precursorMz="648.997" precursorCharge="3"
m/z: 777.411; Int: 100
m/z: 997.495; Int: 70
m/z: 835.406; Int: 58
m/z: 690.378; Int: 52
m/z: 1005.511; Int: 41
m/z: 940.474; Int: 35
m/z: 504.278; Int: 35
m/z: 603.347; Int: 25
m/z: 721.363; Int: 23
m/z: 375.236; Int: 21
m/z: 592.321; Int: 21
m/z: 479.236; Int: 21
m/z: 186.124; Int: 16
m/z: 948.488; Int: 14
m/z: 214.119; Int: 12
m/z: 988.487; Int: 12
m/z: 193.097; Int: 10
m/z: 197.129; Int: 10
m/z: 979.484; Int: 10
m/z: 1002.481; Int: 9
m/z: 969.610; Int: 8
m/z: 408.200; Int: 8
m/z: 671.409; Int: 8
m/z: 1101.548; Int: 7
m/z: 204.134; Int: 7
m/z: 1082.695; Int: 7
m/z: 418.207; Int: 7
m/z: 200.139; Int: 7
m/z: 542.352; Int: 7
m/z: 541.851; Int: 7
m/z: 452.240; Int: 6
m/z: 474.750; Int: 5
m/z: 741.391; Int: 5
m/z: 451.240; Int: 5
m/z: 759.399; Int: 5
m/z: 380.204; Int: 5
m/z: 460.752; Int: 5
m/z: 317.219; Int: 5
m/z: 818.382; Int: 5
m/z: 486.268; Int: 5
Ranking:
- AAQHALENLGYSSVESIR, 99%
Calculated monoisotopic mass: 1943.9701 Da
Matched intensity: 81%
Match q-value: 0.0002
From protein: Phosphoribosylformylglycinamidine synthase subunit PurS (purS, Q8KCS4)
Observed mass: 1943.969 Da
Assignments: 375.236 [y3]; 504.278 [y4]; 603.347 [y5]; 690.378 [y6]; 777.411 [y7]; 940.474 [y8]; 997.495 [y9]; 408.200 [b4]; 479.236 [b5]; 592.321 [b6]; 721.363 [b7]; 835.406 [b8]; 418.207 [b8(2+)]; 948.488 [b9]; 474.750 [b9(2+)]; 1005.511 [b10]; 486.268 [y4-18]; 759.399 [y7-18]; 380.204 [y7-18(2+)]; 979.484 [y9-18]; 818.382 [b8-17]; 988.487 [b10-17]; 451.240 [a5]

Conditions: Material from Chlorobaculum tepidum TLS was analysed. The sample: material: extracellular sulfur globules; time: 40 hours post incubation. The enzyme used for digestion was trypsin. The fragmentation method was HCD.